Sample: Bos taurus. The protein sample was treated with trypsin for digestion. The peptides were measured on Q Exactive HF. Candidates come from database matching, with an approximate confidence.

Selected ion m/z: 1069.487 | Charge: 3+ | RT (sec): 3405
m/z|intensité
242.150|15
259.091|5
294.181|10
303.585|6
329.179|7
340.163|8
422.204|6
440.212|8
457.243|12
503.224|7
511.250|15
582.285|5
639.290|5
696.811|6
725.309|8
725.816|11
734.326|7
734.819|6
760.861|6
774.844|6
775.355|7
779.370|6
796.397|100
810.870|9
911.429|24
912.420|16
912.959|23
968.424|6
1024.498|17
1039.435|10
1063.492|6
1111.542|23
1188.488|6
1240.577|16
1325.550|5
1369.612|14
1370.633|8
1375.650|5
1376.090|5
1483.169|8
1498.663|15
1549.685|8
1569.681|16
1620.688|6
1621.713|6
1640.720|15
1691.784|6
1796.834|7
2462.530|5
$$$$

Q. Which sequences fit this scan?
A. QLSQAAASNHSAEDGVAAEEESLDPNQYFK, almost certain

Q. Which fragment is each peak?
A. 294.18: y2; 796.40: y6; 911.43: y7; 1024.50: y8; 1111.54: y9; 1240.58: y10; 1369.61: y11; 1498.66: y12; 1569.68: y13; 1640.72: y14; 1796.83: y16; 1483.17: y28²⁺; 242.15: b2; 329.18: b3; 457.24: b4; 734.33: b15²⁺; 779.37: y6-NH3; 440.21: b4-NH3; 511.25: b5-NH3; 582.29: b6-NH3; 639.29: b13-H2O²⁺; 696.81: b14-H2O²⁺; 725.31: b15-H2O²⁺; 725.82: b15-NH3²⁺; 1549.69: b16-NH3; 774.84: b16-H2O²⁺; 775.36: b16-NH3²⁺; 810.87: b17-NH3²⁺; 1691.78: b18-NH3; 1063.49: prec-H2O³⁺; 259.09: int EE; 340.16: int PNQ; 503.22: int PNQY

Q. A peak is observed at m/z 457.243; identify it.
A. The ion b4 accounts for m/z 457.243: the first 4 residues (QLSQ), charge 1+.

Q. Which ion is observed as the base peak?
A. m/z 796.397 is due to y6, that is, the last 6 residues (PNQYFK), charge 1+.

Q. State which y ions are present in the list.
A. y2, y6, y7, y8, y9, y10, y11, y12, y13, y14, y16 and y28.